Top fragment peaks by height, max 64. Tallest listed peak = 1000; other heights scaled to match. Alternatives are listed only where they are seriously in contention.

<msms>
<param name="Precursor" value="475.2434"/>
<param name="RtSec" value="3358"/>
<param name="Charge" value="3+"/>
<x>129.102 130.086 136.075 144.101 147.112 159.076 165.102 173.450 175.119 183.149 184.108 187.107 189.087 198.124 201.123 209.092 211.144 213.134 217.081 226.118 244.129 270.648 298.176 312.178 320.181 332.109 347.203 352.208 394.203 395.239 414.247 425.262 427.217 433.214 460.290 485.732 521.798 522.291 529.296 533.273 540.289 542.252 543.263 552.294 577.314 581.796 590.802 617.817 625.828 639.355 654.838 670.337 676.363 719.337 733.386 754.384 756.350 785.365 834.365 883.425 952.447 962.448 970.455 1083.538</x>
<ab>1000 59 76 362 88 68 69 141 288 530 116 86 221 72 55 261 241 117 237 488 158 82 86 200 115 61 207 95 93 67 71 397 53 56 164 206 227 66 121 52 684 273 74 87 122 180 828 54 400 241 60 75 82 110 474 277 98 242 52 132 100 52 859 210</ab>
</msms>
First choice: DKPLSEDVDLHR (near certain, 99%)
Formula: C60H98N18O22
Matched intensity: 59%
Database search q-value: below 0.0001
Precursor neutral mass: 1422.708 Da
What each peak is: y1 (175.12) | internal PL-28 (183.15) | internal SE-28 (189.09) | internal LS (201.12) | internal PL (211.14) | y3(2+) (213.13) | internal SE (217.08) | b2-18 (226.12) | b2 (244.13) | y4(2+) (270.65) | internal PLS (298.18) | y2 (312.18) | y5(2+) (320.18) | internal SED (332.11) | y10(3+) (394.20) | y3 (425.26) | internal PLSE (427.22) | y7-18(2+) (433.21) | y8(2+) (485.73) | y9-18(2+) (533.27) | y4 (540.29) | y10-18(2+) (581.80) | y10(2+) (590.80) | y5 (639.36) | b6 (670.34) | y6 (754.38) | b7 (785.37) | y7 (883.43) | y8-18 (952.45) | y8 (970.46) | y9 (1083.54)

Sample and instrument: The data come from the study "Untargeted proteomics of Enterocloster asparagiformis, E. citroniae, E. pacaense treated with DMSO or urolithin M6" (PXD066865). The peptides come from proteins digested with trypsin. Spectra from Orbitrap Fusion.